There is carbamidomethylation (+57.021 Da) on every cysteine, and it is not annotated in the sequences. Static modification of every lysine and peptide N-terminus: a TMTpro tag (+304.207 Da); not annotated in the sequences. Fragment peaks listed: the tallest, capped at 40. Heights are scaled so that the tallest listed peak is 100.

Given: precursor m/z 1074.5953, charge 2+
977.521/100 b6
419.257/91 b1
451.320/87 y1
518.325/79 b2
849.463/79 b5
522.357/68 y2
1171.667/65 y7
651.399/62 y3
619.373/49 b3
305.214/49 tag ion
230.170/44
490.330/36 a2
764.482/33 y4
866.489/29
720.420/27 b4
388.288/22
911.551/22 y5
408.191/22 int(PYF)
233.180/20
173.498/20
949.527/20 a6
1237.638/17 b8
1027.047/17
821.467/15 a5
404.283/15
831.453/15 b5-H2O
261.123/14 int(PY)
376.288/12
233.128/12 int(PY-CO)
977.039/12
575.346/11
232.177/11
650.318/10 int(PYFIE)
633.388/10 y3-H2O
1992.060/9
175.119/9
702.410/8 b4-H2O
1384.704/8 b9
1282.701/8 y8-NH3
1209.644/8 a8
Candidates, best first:
#1 NVTTEQPYFIEAK 0.99
Mods: only the fixed ones | Molecular formula: C86[13C]14H156N18[15N]4O29 | Calculated mass: 2147.1760 Da | Mass error: +0.0 ppm | Matched intensity: 82%

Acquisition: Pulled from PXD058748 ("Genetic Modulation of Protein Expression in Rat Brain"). Organism(s): Rattus norvegicus. Sample conditions: material: whole brain. The enzyme used for digestion was trypsin. Instrument: Orbitrap Fusion; fragmentation: HCD.